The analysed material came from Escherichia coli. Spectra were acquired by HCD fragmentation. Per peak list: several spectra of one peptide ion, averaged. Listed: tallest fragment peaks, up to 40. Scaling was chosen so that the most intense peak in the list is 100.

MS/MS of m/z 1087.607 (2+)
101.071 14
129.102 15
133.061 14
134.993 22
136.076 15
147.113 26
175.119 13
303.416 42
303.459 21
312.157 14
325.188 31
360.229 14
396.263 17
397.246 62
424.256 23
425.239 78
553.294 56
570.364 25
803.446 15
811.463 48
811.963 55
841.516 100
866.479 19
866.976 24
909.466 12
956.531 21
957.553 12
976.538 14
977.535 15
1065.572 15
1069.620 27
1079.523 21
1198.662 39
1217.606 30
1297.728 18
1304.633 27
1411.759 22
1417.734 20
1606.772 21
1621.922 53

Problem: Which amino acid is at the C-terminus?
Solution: Lysine [K].

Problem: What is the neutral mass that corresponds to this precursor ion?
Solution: With 1.00728 as the proton mass, (m/z − 1.00728) × 2 = 2173.199 Da.

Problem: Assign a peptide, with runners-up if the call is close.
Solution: Q(pyro)SLLQPLNVEIDPEIQKVK
Conf.: very high

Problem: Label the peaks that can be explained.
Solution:
101.07 → imm(Q)
129.10 → y1-18
147.11 → y1
312.16 → b3
325.19 → int(PLN)
397.25 → a4
424.26 → int(PLNV)
425.24 → b4
553.29 → b5
811.46 → y14^2+
811.96 → y14^2+ iso1
841.52 → y7
866.48 → y15-18^2+
866.98 → y15-17^2+
956.53 → y8
976.54 → b9
977.54 → b9 iso1
1069.62 → y9
1198.66 → y10
1297.73 → y11
1411.76 → y12
1621.92 → y14

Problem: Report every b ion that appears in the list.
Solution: b3, b4, b5 and b9.

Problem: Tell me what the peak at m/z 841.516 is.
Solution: That's y7 at m/z 841.516, in other words the last 7 residues (PEIQKVK), charge 1+.

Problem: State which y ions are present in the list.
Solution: y1, y7, y8, y9, y10, y11, y12 and y14.

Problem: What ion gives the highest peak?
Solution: Assignment for m/z 841.516: y7, i.e. the last 7 residues (PEIQKVK), charge 1+.